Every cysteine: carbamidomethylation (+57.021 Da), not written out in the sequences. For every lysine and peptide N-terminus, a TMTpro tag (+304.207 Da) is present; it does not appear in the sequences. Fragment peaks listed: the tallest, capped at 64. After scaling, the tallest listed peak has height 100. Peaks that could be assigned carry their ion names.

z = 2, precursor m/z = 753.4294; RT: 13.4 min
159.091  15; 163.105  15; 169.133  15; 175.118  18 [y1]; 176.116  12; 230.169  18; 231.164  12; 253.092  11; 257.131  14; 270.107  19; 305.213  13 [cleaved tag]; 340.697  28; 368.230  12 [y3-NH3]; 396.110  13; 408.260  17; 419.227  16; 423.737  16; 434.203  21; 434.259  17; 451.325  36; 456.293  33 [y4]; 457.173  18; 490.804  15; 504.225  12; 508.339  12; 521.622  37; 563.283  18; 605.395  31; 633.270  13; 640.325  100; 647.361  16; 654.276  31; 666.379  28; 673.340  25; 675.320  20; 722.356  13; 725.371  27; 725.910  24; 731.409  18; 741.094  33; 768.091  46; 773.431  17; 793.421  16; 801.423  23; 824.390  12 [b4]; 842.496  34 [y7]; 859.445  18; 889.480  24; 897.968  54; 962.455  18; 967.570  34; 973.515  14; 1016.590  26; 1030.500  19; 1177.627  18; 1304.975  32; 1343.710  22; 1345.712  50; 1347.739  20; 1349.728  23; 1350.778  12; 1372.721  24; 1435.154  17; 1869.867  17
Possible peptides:
#1 LMDCILALPR (prob. 0.90)
Modifications: only the fixed ones
Cleavages seen: 4 of 9
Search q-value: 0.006
Neutral mass: 1504.844 Da
Order not shown by the fragments: L1-D3, A7-P9

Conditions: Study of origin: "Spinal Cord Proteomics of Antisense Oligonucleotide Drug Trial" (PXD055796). The sample analysed here came from Homo sapiens. Sample conditions: run type: fraction series; material: spinal cord tissue; extract: high-pH reversed-phase peptide fraction; fraction: 25. The proteins were cleaved with trypsin. The spectra come from Orbitrap Astral, and fragmentation was by HCD.